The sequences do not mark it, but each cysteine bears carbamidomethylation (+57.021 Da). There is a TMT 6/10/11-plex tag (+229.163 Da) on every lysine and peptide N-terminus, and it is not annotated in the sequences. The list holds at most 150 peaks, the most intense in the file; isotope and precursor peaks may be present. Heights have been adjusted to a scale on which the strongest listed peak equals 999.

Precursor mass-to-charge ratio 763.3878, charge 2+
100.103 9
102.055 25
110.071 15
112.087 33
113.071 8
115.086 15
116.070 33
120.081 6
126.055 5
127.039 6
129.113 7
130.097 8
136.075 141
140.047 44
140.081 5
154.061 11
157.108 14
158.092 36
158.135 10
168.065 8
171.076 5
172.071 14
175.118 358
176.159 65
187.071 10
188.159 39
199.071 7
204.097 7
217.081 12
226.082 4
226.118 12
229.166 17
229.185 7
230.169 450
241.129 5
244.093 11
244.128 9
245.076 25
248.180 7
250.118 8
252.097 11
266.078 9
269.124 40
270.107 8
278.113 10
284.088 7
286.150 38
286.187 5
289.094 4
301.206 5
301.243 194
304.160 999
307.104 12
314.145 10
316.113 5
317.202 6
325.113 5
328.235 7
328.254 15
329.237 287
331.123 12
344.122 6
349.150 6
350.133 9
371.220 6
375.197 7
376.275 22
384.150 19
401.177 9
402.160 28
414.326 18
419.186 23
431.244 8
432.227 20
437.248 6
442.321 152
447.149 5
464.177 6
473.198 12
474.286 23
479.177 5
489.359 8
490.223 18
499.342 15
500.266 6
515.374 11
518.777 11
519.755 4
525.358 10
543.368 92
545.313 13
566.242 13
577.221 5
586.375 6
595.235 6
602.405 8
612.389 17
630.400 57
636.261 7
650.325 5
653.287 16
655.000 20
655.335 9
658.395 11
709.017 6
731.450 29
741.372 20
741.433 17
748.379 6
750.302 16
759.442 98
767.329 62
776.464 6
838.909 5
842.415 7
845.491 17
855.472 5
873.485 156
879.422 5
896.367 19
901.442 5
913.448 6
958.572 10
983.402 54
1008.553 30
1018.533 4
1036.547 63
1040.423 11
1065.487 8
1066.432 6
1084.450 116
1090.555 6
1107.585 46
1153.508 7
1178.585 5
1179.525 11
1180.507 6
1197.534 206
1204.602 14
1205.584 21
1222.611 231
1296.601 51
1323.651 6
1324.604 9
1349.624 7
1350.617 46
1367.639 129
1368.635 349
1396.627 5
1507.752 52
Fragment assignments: y(1) +R 175.118; y(2) +E 304.160; y(3) +D 419.186; y(4) +A 490.223; y(5) +Y 653.287; y(6) +N 767.329; y(7) +E 896.367; y(8) +S 983.402; y(9) +T 1084.450; y(10) +L 1197.534; b(1) +V 329.237; b(2) +L 442.321; b(3) +T 543.368; b(4) +S 630.400; b(5) +E 759.442; b(6) +N 873.485; b(7) +Y 1036.547; b(8) +A 1107.585; b(9) +D 1222.611; y(1)-H2O 157.108; y(1)-NH3 158.092; y(2)-H2O 286.150; y(3)-H2O 401.177; y(3)-NH3 402.160; y(4)-NH3 473.198; y(5)-NH3 636.261; y(6)-NH3 750.302; y(9)-H2O 1066.432; y(10)-H2O 1179.525; y(10)-NH3 1180.507; b(3)-H2O 525.358; b(4)-H2O 612.389; b(5)-H2O 741.433; b(6)-H2O 855.472; b(7)-H2O 1018.533; b(8)-NH3 1090.555; b(9)-H2O 1204.602; b(9)-NH3 1205.584; a(1) 301.243; a(2) 414.326; a(3) 515.374; a(4) 602.405; a(5) 731.450; a(6) 845.491; a(7) 1008.553; internal AD 187.071; internal SE-H2O 199.071; internal SE 217.081; internal EN-H2O 226.082; internal EN 244.093; internal DE 245.076; internal NY-CO 250.118; internal NY 278.113; internal ADE 316.113; internal SEN 331.123; internal NYA 349.150; internal YAD 350.133; internal NYAD 464.177; internal YADE 479.177; imm(E) 102.055; imm(R-NH3) 112.087; imm(R) 129.113; imm(Y) 136.075; intact tag 230.169
Top candidate: VLTSENYADER
Assignment confidence: near certain, 99%
Not ruled out: none close
Molecular formula: C62[13C]4H105N16[15N]O24; Intensity explained: 74%; Bonds covered: 10 of 10; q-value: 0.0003; Source protein: HHIP-like protein 1 (NEMVEDRAFT_v1g83517, A7RJ26); Species: Nematostella vectensis; Order not shown by the fragments: none

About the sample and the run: The sample was obtained from Nematostella vectensis. The sample: material: decellularized mesoglea (extracellular matrix). The digesting enzyme was trypsin. The instrument used was Q Exactive.